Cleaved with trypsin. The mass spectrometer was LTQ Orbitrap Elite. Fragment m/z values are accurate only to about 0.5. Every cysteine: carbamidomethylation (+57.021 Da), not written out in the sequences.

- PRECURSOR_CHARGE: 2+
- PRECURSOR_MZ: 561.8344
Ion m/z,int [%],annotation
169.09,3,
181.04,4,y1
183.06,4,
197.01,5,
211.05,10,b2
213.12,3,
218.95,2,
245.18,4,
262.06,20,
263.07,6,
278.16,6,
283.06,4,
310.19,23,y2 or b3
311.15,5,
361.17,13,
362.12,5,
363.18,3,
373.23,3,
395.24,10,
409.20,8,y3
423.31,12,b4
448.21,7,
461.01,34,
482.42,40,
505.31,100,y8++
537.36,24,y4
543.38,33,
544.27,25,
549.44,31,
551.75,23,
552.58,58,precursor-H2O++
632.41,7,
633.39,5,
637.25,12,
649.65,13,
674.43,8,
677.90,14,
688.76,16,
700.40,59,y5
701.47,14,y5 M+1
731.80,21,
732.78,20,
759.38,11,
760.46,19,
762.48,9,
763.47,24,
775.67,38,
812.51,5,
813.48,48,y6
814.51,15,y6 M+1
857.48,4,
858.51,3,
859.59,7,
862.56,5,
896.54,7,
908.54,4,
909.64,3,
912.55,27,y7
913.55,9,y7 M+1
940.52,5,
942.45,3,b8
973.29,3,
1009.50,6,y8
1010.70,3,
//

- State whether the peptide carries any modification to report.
  Reportable modification: yes; a heavy SILAC label on R9.

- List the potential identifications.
  - LPVLYQVER(+6) | 0.99

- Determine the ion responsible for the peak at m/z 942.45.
  The ion observed at m/z 942.45 is b8. It represents the first 8 residues (LPVLYQVE), charge 1+.

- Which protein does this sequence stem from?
  Acyl-coenzyme A thioesterase 8 (ACOT8, O14734), residues 92 to 100.

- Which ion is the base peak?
  mz=505.31; ion=y8++; description=the last 8 residues (PVLYQVER), charge 2+